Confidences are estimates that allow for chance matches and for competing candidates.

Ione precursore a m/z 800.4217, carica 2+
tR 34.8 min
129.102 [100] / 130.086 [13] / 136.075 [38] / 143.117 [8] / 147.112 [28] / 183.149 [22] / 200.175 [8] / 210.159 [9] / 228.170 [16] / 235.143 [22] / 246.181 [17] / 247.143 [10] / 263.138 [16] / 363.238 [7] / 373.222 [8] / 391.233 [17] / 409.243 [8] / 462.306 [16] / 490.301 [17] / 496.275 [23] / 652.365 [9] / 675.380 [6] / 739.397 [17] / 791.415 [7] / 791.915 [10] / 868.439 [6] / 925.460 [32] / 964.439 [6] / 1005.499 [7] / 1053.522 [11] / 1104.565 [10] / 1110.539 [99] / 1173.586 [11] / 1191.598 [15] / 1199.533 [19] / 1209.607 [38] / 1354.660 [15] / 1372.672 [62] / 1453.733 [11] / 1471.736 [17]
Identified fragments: {"y1-H2O": 129.102, "y1-NH3": 130.086, "Y immonium": 136.075, "y1": 147.112, "a2": 200.175, "b2-H2O": 210.159, "b2": 228.170, "internal VY-CO": 235.143, "y2": 246.181, "internal VY": 263.138, "a3": 363.238, "b3-H2O": 373.222, "b3": 391.233, "y3": 409.243, "a4": 462.306, "b4": 490.301, "y4": 496.275, "y6": 652.365, "b6": 675.380, "y7": 739.397, "parent-H2O++": 791.415, "parent-NH3++": 791.915, "y8": 868.439, "y9": 925.460, "b10": 1005.499, "y10": 1053.522, "b11": 1104.565, "y11": 1110.539, "b12-H2O": 1173.586, "b12": 1191.598, "y12": 1209.607, "b13": 1354.660, "y13": 1372.672, "b14": 1453.733, "y14": 1471.736}
Call: KVYVGQGESGVSYVK
Match confidence: 99%
Alternatives: none
PTMs: none
Theoretical neutral mass: 1598.8304 Da
Bond coverage: 14 of 14
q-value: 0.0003
Order not fixed by the main ion series: none

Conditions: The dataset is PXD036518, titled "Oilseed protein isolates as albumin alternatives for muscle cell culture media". Conditions of this sample: organism: Brassica napus; material: rapeseed protein isolate; extract: alkaline extraction, acid precipitation, soluble at pH 7.2, ultrafiltration 3 kDa. Protein digestion was performed with trypsin. MS/MS on Orbitrap Exploris 480, fragmentation by HCD.